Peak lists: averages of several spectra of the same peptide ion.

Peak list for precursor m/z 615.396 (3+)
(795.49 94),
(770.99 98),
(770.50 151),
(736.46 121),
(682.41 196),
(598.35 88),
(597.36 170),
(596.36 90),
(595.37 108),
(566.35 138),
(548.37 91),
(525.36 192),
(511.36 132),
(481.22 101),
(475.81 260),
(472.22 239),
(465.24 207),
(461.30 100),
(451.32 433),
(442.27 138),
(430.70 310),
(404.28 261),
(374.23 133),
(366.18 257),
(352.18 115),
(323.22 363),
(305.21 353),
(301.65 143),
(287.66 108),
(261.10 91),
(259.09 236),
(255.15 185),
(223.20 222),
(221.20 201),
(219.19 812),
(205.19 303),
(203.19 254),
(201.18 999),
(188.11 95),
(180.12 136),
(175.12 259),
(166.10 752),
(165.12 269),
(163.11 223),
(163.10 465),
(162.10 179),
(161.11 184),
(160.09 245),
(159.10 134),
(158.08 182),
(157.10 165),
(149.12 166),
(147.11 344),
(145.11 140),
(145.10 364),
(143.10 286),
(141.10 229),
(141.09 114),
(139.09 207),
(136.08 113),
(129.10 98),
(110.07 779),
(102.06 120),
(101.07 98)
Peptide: [+304.2054]-VK[+304.2054]NVLSSGK[+304.2054]
Probability: 0.90
Chemical formula: C61[13C]21H146N21[15N]3O22 | Calculated mass: 1843.1659 Da | Matched intensity: 13% | Bonds covered: 6 of 8 | Source protein: Large ribosomal subunit protein uL24 (rplX, P60624) | Species: Escherichia coli
Identified fragments:
* 305.21 = cleaved tag
* 404.28 = b1
* 451.32 = y1
* 475.81 = b3++
* 525.36 = b4++
* 595.37 = y3
* 682.41 = y4
* 795.49 = y5

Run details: The sample material stems from Escherichia coli. Precursors were fragmented using HCD.